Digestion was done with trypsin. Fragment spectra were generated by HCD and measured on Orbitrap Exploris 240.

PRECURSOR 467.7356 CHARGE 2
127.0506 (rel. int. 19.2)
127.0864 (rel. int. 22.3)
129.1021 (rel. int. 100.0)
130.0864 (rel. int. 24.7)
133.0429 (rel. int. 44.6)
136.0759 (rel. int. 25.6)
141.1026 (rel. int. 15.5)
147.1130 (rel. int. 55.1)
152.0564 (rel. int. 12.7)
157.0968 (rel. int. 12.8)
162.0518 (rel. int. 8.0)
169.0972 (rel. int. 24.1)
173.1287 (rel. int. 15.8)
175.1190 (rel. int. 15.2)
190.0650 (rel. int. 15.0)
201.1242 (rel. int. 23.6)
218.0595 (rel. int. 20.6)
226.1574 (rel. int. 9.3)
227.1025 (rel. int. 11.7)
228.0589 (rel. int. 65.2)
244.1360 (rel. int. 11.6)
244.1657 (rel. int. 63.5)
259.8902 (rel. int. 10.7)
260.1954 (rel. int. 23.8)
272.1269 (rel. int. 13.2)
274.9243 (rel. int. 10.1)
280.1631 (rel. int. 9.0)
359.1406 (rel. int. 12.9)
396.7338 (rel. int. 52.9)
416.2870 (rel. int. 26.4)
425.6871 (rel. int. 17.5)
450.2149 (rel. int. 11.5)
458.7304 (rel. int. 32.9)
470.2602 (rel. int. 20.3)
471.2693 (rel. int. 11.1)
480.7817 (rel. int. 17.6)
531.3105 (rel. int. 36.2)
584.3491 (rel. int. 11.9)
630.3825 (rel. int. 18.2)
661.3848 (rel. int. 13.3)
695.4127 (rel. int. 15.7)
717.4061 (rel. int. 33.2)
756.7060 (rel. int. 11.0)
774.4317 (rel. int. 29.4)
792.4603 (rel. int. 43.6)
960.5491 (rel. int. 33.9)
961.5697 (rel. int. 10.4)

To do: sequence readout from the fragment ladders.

The precursor m/z of 467.7356 at charge 2+ translates to a neutral mass of 933.457 Da.

y series | from C-terminus | start H2O + H+ (19.018):
y1 147.1130: +128.0952 = K
y2 260.1954: +113.0824 = L/I
y? 416.2870: +156.0916 = a gap that may be R, or G + V (this step gives no order)
y? 531.3105: +115.0235 = D
y? 630.3825: +99.0720 = V
y? 717.4061: +87.0236 = S
y? 774.4317: +57.0256 = G
Final y -> MH+: 160.03 = C(+57.02)

That gives C(+57.02)GSVD(156.0916 Da)LK; these steps do not settle the rest. Read L as L or I.

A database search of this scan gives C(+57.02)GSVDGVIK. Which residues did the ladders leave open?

- GV: calculated 156.090, observed 156.0916
The whole peptide comes to 933.459 Da, against 933.457 measured.

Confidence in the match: 99%
Annotated peaks:
* 129.10 = y1-H2O
* 130.09 = y1-NH3
* 133.04 = a1
* 147.11 = y1
* 190.07 = a2
* 218.06 = b2
* 260.20 = y2
* 416.29 = y4
* 458.73 = parent-H2O++
* 531.31 = y5
* 630.38 = y6
* 717.41 = y7
* 774.43 = y8